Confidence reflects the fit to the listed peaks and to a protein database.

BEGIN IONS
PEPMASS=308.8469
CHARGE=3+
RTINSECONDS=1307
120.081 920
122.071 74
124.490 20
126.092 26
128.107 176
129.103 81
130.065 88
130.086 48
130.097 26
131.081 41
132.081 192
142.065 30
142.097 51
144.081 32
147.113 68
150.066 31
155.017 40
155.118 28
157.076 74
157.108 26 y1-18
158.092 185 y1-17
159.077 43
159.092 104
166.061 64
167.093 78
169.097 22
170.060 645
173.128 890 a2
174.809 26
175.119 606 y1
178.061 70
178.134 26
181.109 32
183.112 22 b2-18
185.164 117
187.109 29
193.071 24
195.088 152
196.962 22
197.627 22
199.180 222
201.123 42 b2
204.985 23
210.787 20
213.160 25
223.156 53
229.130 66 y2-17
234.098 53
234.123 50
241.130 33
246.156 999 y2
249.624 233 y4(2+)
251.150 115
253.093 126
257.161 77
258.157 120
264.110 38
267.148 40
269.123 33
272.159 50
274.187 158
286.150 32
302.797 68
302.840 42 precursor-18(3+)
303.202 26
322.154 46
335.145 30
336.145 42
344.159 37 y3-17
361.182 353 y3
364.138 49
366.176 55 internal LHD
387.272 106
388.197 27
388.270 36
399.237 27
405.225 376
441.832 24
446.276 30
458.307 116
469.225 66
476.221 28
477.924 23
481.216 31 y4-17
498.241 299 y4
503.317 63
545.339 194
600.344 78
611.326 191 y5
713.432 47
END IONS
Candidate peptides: {"SIILHDAR": "99%"}
Formula: C40H69N13O12; Theoretical neutral mass: 923.5189 Da; Share of listed intensity explained: 39%; Bonds covered: 6 of 7; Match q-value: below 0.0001; Taxon: Proteus mirabilis

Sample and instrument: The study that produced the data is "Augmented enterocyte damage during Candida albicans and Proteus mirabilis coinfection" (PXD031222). The study covers Candida albicans and Proteus mirabilis HI4320. Sample conditions: strain: HI4320; medium: KBM cell culture medium; treatment: none (unconditioned medium); time: 5 h. Protease: trypsin. Tandem mass spectra were obtained on Q Exactive HF.